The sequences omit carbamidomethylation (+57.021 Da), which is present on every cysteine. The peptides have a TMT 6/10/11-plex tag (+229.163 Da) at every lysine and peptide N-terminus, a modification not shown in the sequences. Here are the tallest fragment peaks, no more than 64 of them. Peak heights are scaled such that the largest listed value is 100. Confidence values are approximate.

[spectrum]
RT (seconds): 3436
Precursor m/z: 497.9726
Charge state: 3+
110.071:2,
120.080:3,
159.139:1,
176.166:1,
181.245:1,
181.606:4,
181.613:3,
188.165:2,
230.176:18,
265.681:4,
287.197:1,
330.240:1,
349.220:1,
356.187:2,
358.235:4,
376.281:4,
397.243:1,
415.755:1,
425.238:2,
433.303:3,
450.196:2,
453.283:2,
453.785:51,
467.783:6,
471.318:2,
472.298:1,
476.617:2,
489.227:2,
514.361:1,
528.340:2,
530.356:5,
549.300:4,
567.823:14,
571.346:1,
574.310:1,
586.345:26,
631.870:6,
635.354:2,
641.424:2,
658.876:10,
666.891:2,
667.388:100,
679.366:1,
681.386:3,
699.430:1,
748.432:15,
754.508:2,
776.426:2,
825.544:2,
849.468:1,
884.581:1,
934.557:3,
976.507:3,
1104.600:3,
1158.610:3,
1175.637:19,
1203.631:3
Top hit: unidentified
Precursor neutral mass: 1490.896 Da

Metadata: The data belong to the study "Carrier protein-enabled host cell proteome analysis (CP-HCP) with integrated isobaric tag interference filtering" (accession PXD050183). Organism(s): Escherichia coli. Conditions of this sample: strain: DH5-alpha; material: cell lysate digest; medium: LB broth. The peptides come from proteins digested with trypsin. Fragmentation was carried out by HCD, with Orbitrap Fusion as the instrument.